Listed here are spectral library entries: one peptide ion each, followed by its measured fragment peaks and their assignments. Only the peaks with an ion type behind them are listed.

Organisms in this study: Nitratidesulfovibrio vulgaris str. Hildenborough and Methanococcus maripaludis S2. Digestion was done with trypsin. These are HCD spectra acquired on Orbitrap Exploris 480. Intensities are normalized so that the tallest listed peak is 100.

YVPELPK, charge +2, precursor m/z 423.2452
129.1027 11 y1-18
130.0868 6 y1-17
136.0762 69 immonium Y
147.1133 11 y1
199.1082 2 int(PE-28)
226.1556 6 y2-18
227.1035 19 int(PE)
235.1451 89 a2
244.1666 41 y2
263.1401 12 b2
283.1726 1 y5-18^2+
292.1774 36 y5^2+
339.2422 1 y3-18
340.1880 21 int(PEL)
357.2515 16 y3
437.2416 2 int(PELP)
468.2820 2 y4-18
486.2943 5 y4
583.3474 100 y5
682.4221 3 y6
Match probability: 99%

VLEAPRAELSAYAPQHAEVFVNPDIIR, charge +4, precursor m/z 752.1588
110.0716 16 immonium H
120.0812 26 immonium F
136.0762 29 immonium Y
175.1201 9 y1
185.1656 77 a2
213.1607 35 b2
226.1191 7 int(PQ)
307.1885 14 y5^2+
342.2059 7 b3
401.2890 13 y3
563.2591 6 int(PQHAE)
613.3693 44 y5
662.3307 7 int(PQHAEV)
705.3831 16 y12^2+
727.4136 32 y6
809.4165 7 y14-17^2+
817.9384 29 y14^2+
826.4843 15 y7
853.4557 13 y15^2+
865.1328 8 y23^3+
865.4621 15 y23^3+ iso1
888.8060 13 y24^3+
889.1409 27 y24^3+ iso1
931.8221 49 y25^3+
932.1580 100 y25^3+ iso1
934.9883 8 y16^2+
935.4912 10 y16^2+ iso1
967.4965 23 b18^2+
969.5177 16 y26^3+
973.5518 22 y8
979.5578 6 b9
1005.5236 6 y18-17^2+
1014.0317 7 y18^2+
1017.0322 23 b19^2+
1072.6200 13 y9
1137.6315 12 b11
1201.6597 20 y10
1272.6926 22 y11
1371.7283 5 b13
Match probability: 99%

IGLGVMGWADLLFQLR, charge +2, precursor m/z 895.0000
101.0716 10 immonium Q
104.0536 12 immonium M
120.0815 17 immonium F
143.1187 6 a2
159.0928 8 immonium W
171.1144 9 b2
175.1202 19 y1
201.1249 7 int(DL-28)
228.1357 10 int(GLG)
229.1199 8 int(DL)
288.1390 5 int(GVM)
288.2045 6 y2
313.2271 6 a4
327.2048 32 int(GLGV)
341.2207 14 b4
412.2951 21 a5
416.2655 11 y3
440.2905 8 b5
563.3295 19 y4
676.4180 12 y5
789.5100 22 y6
796.4164 6 b8-18
814.4329 6 b8
885.9948 11 prec-18^2+
886.4797 8 prec-17^2+
904.5277 30 y7
975.5659 58 y8
1161.6527 30 y9
1218.6697 100 y10
1349.7096 99 y11
1448.7676 8 y12
1505.7939 17 y13
Match probability: 99%

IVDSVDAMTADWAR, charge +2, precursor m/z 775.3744
159.0921 3 immonium W
175.1194 12 y1
185.1656 74 a2
187.1080 3 int(SV)
203.0672 11 int(DS)
213.1607 40 b2
215.1031 5 int(VD)
246.1563 5 y2
284.1253 18 int(VDS-18)
302.1369 12 int(VDS)
328.1885 22 b3
387.2242 3 a4
397.2095 22 b4-18
415.2204 19 b4
417.1625 7 int(DSVD)
432.2377 29 y3
496.2787 6 b5-18
547.2642 9 y4
601.2811 3 y5-17
618.3021 17 y5
629.3151 5 b6
719.3510 38 y6
850.3915 39 y7
921.4287 46 y8
1018.4432 3 y9-18
1019.4400 4 y9-18 iso1
1036.4563 100 y9
1135.5240 20 y10
1222.5570 24 y11
1319.5702 4 y12-18
1337.5850 68 y12
1436.6627 6 y13
Match probability: 99%

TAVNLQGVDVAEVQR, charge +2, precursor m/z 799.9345
101.0715 5 immonium Q
145.0978 12 a2
173.0929 29 b2
175.1197 9 y1
200.1404 9 int(NL-28)
214.1196 15 int(VN)
228.1353 8 int(NL)
272.1616 13 b3
285.1584 5 int(AVN)
303.1790 7 y2
327.2049 7 int(VNL)
356.1949 7 int(NLQ)
369.1772 4 b4-17
386.2049 18 b4
402.2477 10 y3
471.2974 6 a5
482.2683 7 b5-17
499.2901 18 b5
531.2913 9 y4
602.3283 21 y5
610.3286 7 b6-17
701.3971 20 y6
790.9306 8 prec-18^2+
791.4255 16 prec-17^2+
816.4247 44 y7
915.4944 15 y8
972.5155 100 y9
1082.5632 9 y10-18
1083.5519 26 y10-17
1100.5750 54 y10
1213.6604 20 y11
1327.7048 18 y12
Match probability: 99%